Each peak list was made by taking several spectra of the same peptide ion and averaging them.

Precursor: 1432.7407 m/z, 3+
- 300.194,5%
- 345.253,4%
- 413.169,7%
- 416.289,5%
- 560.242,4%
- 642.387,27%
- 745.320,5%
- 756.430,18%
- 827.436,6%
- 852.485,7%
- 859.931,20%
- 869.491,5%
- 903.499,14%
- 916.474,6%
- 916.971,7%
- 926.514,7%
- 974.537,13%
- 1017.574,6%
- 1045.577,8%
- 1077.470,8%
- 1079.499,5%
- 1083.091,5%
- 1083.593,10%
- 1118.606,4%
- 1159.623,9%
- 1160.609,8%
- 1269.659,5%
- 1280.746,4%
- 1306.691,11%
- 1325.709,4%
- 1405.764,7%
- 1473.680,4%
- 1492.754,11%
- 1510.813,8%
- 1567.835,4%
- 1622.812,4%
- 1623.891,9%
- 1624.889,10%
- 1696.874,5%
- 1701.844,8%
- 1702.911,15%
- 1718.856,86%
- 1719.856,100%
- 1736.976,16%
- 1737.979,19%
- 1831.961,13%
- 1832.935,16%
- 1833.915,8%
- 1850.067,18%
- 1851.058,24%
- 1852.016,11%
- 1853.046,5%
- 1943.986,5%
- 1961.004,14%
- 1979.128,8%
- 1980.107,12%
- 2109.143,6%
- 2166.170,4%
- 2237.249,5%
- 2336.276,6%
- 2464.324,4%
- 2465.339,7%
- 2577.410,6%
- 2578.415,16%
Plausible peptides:
  VSILGGGLAGWLRDDLLLEEGAVELPEGEFN[+0.9840]AAFNPEAVVK - 98%
Elemental formula: C195H303N47O62; Calculated mass: 4295.2002 Da; Intensity explained: 45%
Identified fragments: b3 = 300.194 | y3 = 345.253 | int(PEGE) = 413.169 | y4 = 416.289 | int(PEGEF) = 560.242 | y6 = 642.387 | y7 = 756.430 | y8 = 903.499 | y17++ = 916.971 | y9 = 974.537 | y10 = 1045.577 | b21++ = 1083.091 | b21++ 13C = 1083.593 | b22++ = 1118.606 | b23-NH3++ = 1159.623 | y11 = 1160.609 | b13 = 1280.746 | b15 = 1510.813 | b16 = 1623.891 | b16 13C = 1624.889 | b17 = 1736.976 | b17 13C = 1737.979 | y17 = 1832.935 | y17 13C = 1833.915 | b18 = 1850.067 | b18 13C = 1851.058 | b19 = 1979.128 | b19 13C = 1980.107 | b24 = 2464.324 | b24 13C = 2465.339 | b25 = 2577.410 | b25 13C = 2578.415

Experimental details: Source organism: Escherichia coli. How were the ions fragmented? By HCD.